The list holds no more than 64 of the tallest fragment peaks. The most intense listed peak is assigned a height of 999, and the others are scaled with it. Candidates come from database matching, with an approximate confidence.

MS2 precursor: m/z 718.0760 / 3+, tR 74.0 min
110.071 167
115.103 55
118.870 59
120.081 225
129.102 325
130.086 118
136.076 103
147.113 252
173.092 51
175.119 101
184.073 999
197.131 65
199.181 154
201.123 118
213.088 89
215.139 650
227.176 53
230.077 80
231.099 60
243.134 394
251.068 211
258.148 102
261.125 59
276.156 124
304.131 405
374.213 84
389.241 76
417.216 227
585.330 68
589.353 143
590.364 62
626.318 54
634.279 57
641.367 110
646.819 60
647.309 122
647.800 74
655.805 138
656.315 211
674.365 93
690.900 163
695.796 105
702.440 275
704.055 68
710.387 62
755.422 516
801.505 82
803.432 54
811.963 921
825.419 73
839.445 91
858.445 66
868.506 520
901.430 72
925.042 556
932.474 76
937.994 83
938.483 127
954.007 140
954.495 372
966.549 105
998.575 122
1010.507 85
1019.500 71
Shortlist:
#1 [Carbamyl]-LM[Oxidation]LLLEVISGERLPKPER - 0.70
Measured neutral mass: 2151.206 Da
Ion assignments:
110.071 167 ?
115.103 55 ?
118.870 59 ?
120.081 225 ?
129.102 325 a1
130.086 118 ?
136.076 103 ?
147.113 252 ?
173.092 51 ?
175.119 101 y1
184.073 999 ?
197.131 65 ?
199.181 154 ?
201.123 118 ?
213.088 89 ?
215.139 650 ?
227.176 53 ?
230.077 80 ?
231.099 60 ?
243.134 394 ?
251.068 211 ?
258.148 102 ?
261.125 59 ?
276.156 124 ?
304.131 405 b2
374.213 84 M[Oxidation]LL internal
389.241 76 ?
417.216 227 b3
585.330 68 ?
589.353 143 ?
590.364 62 ?
626.318 54 ?
634.279 57 ?
641.367 110 y11++
646.819 60 ?
647.309 122 ?
647.800 74 ?
655.805 138 ?
656.315 211 ?
674.365 93 ?
690.900 163 y12++
695.796 105 ?
702.440 275 ?
704.055 68 ?
710.387 62 ?
755.422 516 y13++
801.505 82 ?
803.432 54 ?
811.963 921 y14++
825.419 73 ?
839.445 91 ?
858.445 66 ?
868.506 520 y15++
901.430 72 ?
925.042 556 b16++
932.474 76 ?
937.994 83 ?
938.483 127 ?
954.007 140 ?
954.495 372 ?
966.549 105 ?
998.575 122 y17++
1010.507 85 ?
1019.500 71 ?

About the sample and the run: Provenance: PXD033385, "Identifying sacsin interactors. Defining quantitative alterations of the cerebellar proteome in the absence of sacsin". Organisms in this study: Homo sapiens and Mus musculus. The study asks what sacsin, the protein lost in the neurodegenerative ataxia ARSACS, does in neurons. Endogenous sacsin was immunoprecipitated from SH-SY5Y cells differentiated into neurons, with SACS knockout cells as the negative control, to find its interactors. Label-free proteomics compared cerebella of 5-month-old Sacs knockout and wild-type mice (3 each, each injected twice). Proteins were cut into peptides with trypsin. For these spectra the fragmentation method was HCD.